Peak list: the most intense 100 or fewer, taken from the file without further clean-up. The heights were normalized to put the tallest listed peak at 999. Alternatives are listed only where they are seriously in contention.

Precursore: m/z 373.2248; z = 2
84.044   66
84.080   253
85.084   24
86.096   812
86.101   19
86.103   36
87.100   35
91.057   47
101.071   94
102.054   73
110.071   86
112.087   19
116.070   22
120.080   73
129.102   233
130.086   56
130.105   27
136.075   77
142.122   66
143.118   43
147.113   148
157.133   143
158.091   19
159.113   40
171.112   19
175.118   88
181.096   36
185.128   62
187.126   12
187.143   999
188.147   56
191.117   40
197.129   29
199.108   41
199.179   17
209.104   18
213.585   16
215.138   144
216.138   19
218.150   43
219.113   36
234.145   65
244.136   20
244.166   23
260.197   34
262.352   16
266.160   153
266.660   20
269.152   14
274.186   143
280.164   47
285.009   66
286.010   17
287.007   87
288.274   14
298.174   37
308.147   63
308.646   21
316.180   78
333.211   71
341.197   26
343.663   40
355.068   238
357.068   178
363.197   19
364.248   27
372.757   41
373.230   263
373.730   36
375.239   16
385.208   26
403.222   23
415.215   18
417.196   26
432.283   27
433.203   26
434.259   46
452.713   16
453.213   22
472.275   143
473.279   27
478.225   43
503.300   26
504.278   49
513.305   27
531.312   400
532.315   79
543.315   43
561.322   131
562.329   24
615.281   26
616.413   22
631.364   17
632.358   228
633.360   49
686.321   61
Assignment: TIPTVSK, probability 0.95
Mods: none; Bonds covered: 5 of 6; Neutral mass: 744.435 Da; Order not shown by the fragments: T1-I2
Ion assignments: y1 at 147.113 | y2 at 234.145 | y3 at 333.211 | y4 at 434.259 | y5 at 531.312 | y5²⁺ at 266.160 | b2 at 215.138 | y1-H2O at 129.102 | y1-NH3 at 130.086 | y5-H2O at 513.305 | b2-H2O at 197.129 | a2 at 187.143 | internal PT-CO at 171.112 | internal PT-H2O at 181.096 | internal PT at 199.108 | internal PTV-H2O at 280.164 | internal PTV at 298.174 | internal PTVS at 385.208 | immonium K-NH3 at 84.080 | immonium L/I at 86.096 | immonium K-NH3+i at 85.084 | immonium L/I+i at 87.100 | y1-H2O+i at 130.105 | a2+i at 188.147 | y5²⁺+i at 266.660 | y5+i at 532.315
Probably co-isolated: TIAFAHDSTR, 3+, precursor 373.52. Ions: y1 at 175.118 | y3 at 363.197 | y4 at 478.225 | b5 at 504.278 | y5 at 615.281 | y6 at 686.321

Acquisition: Sample source (organism): Cricetulus griseus. Sample conditions: strain: CHO-K1 (monoclonal antibody producing); material: cells; medium: SFM-II; treatment: temperature shift to 31 °C. Digestion enzyme: trypsin. Mass spectrometer Orbitrap Eclipse, fragmentation HCD.